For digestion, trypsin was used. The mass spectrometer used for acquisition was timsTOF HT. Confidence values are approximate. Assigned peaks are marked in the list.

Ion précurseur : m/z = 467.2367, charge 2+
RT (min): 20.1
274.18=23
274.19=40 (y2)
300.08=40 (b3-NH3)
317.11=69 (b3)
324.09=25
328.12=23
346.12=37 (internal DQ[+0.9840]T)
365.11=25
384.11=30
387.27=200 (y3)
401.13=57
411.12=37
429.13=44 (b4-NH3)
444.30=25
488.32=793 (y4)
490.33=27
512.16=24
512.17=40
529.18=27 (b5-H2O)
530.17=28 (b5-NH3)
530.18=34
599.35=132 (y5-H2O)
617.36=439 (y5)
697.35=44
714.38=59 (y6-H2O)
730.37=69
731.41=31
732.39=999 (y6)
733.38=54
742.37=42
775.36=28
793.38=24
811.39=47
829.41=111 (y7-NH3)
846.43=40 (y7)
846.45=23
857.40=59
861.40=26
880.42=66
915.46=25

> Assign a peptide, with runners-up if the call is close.
SNDQ[+0.9840]TIVR
Estimated probability: 99%

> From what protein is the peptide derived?
T9SS C-terminal target domain-containing protein (D1632_10965, A0A3M7LF37), residues 380 to 387.

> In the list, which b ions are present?
b3.

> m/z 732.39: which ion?
Ion: y6. m/z: 732.39. Corresponds to the last 6 residues (DQTIVR), charge 1+.